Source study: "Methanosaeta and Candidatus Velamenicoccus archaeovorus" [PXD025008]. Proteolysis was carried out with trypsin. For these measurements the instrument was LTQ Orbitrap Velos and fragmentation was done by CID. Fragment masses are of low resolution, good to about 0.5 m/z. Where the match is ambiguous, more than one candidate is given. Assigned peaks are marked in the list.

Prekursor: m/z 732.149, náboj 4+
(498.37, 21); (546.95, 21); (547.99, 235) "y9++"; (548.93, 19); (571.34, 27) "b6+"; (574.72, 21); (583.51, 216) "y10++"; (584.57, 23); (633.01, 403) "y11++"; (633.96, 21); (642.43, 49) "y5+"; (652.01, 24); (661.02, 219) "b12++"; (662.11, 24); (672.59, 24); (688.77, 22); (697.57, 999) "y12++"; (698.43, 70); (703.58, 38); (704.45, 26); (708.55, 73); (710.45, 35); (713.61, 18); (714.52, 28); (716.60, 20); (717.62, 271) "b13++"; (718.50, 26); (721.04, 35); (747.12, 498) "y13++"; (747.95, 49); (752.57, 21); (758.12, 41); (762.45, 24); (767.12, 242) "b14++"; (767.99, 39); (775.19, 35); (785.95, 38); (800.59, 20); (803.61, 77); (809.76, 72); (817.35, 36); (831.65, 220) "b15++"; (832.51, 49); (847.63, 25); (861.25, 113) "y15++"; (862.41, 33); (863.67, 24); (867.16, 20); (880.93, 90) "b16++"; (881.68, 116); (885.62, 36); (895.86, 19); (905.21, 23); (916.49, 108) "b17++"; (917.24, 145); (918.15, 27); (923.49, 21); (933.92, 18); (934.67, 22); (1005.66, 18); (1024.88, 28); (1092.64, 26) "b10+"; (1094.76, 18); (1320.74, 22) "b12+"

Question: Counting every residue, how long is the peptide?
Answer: The peptide is 26 residues long.

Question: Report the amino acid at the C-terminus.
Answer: Arginine, i.e. R.

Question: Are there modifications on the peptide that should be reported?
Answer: Yes; propionamide on C25.

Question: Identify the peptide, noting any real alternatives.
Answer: TGLDLATKYELDLVEVAPQVKPPVC[+71.0371]R - high, 99%

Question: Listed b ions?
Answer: b6, b10, b12, b13, b14, b15, b16 and b17.

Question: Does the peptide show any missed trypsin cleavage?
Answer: Cleavage did not occur after K8; the total is 1.

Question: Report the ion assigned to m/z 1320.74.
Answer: The peak at m/z 1320.74 is the ion b12+, which here means the first 12 residues (TGLDLATKYELD), charge 1+.

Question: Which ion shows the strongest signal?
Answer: The m/z 697.57 peak is y12++, meaning the last 12 residues (EVAPQVKPPVCR), charge 2+.